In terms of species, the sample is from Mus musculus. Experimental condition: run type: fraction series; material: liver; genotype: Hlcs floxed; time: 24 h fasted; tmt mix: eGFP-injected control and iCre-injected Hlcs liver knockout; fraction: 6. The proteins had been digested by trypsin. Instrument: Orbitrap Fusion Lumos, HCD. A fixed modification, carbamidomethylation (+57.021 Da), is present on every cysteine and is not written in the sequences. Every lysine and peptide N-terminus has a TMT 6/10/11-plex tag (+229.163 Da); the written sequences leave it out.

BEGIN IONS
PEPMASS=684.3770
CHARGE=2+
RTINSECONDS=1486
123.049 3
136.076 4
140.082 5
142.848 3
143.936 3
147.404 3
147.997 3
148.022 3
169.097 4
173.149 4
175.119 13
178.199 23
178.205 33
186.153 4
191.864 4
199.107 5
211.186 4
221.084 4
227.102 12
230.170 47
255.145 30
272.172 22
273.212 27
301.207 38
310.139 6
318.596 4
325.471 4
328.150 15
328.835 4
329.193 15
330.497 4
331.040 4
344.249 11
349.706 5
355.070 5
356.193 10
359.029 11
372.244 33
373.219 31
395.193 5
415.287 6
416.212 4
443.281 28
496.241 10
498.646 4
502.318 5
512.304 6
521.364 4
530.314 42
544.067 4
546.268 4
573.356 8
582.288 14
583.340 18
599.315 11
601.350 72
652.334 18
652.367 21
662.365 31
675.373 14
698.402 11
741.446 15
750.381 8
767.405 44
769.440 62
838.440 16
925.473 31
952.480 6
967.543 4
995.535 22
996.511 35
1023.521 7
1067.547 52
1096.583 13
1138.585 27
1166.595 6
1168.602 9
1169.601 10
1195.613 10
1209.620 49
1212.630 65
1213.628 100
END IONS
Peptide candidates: {"AAASAPAPETPR": 0.99}
PTMs: only the fixed ones
Chemical formula: C56[13C]4H99N16[15N]O19
Calculated monoisotopic mass: 1366.7408 Da
Precursor error: -1.0 ppm
Matched intensity: 61%
Backbone bonds with an ion: 10 of 11
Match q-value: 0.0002
From protein: Scavenger receptor class F member 2 (Scarf2, P59222)
Protein's organism: Mus musculus
Precursor neutral mass: 1366.739 Da
Order taken from the database: P8-E9
Labelled peaks: 175.119 (y1) | 272.172 (y2) | 373.219 (y3) | 599.315 (y5) | 767.405 (y7) | 838.440 (y8) | 925.473 (y9) | 996.511 (y10) | 1067.547 (y11) | 301.207 (b1) | 372.244 (b2) | 443.281 (b3) | 530.314 (b4) | 601.350 (b5) | 698.402 (b6) | 769.440 (b7) | 995.535 (b9) | 1096.583 (b10) | 255.145 (y2-NH3) | 356.193 (y3-NH3) | 582.288 (y5-NH3) | 750.381 (y7-NH3) | 512.304 (b4-H2O) | 583.340 (b5-H2O) | 273.212 (a1) | 344.249 (a2) | 415.287 (a3) | 502.318 (a4) | 573.356 (a5) | 741.446 (a7) | 967.543 (a9) | 675.373 (parent-H2O²⁺) | 169.097 (int. AP) | 199.107 (int. TP) | 227.102 (int. PE) | 310.139 (int. PET-H2O) | 328.150 (int. PET) | 395.193 (int. PAPE) | 496.241 (int. PAPET) | 230.170 (whole tag)